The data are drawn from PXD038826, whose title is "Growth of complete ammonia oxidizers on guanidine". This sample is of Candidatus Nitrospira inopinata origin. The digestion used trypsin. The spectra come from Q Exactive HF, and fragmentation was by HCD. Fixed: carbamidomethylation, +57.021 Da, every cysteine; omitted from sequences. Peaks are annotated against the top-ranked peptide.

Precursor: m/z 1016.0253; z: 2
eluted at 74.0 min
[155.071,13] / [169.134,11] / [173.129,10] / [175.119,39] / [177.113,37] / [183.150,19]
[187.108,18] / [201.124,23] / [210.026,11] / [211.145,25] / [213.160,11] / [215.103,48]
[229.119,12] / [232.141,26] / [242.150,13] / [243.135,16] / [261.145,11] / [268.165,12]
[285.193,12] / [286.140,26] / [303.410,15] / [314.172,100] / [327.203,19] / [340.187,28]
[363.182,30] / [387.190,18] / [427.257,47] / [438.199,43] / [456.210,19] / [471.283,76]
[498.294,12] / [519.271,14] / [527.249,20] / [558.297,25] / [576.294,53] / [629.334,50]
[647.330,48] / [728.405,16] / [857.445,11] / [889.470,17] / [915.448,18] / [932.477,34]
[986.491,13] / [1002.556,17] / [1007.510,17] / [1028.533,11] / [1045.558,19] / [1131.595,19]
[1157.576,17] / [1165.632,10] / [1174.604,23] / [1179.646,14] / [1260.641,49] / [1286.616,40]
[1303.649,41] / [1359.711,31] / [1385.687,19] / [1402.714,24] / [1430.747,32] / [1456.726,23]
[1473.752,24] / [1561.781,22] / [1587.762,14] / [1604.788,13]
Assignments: y1 at 175.119, a2 at 187.108, VE-CO internal at 201.124, VL internal at 213.160, b2 at 215.103, VE internal at 229.119, y2 at 232.141, EI internal at 243.135, b3 at 314.172, y3 at 363.182, b4 at 427.257, y5 at 519.271, b5 at 558.297, y6 at 576.294, b6 at 629.334, y7 at 647.330, b7 at 728.405, b8 at 857.445, y9-NH3 at 915.448, y9 at 932.477, b9 at 986.491, prec-NH3++ at 1007.510, y10-NH3 at 1028.533, y10 at 1045.558, y11-NH3 at 1157.576, y11 at 1174.604, y12-NH3 at 1286.616, y12 at 1303.649, y13-NH3 at 1385.687, y13 at 1402.714, y14-NH3 at 1456.726, y14 at 1473.752, y15-NH3 at 1587.762, y15 at 1604.788
Suggested sequence: DVVLMAVEEINK[Carbamyl]AGGVMGR
Posterior probability: 0.90
Elemental formula: C85H147N25O28S2; Monoisotopic mass: 2030.0289 Da; Error: +3.5 ppm; Intensity explained: 59%; Cleavages seen: 15 of 18; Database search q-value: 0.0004; Source protein: Urea ABC transporter, urea binding protein UrtA (urtA, A0A0S4KYR4); Organism: Candidatus Nitrospira; Observed mass: 2030.036 Da